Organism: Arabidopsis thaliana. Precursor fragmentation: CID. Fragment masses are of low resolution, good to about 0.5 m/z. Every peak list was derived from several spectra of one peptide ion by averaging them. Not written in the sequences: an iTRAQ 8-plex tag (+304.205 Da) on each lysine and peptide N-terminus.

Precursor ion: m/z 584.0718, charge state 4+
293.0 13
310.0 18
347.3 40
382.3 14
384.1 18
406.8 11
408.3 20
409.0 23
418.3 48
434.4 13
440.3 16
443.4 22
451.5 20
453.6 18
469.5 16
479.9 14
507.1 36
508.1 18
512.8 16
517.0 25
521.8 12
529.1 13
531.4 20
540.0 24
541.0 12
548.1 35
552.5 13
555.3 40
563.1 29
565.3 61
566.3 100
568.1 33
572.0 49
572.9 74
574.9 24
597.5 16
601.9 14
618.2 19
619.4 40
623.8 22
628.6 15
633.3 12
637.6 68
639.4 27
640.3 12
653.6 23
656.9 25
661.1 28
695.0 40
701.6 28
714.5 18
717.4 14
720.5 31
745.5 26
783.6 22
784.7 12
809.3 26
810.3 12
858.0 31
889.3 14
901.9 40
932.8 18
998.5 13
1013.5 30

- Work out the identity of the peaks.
  637.6 b9^2, 418.3 y4, 619.4 b3, 347.3 y3, 901.9 b14^2, 695.0 b10^2, 858.0 y16^2, 1013.5 b7, 661.1 y12^2, 409.0 y8^2, 531.4 y5, 717.4 y7, 434.4 b1

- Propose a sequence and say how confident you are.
  * ENAPAIIFIDEVDAIATAR (confidence 99%)

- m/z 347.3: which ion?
  m/z 347.3 is identified as y3, representing the last 3 residues (TAR), charge 1+.

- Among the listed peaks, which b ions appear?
  b1, b3, b7, b9, b10 and b14.

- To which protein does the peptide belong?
  26S proteasome regulatory subunit 6B homolog (RPT3, Q9SEI4), residues 246 to 264.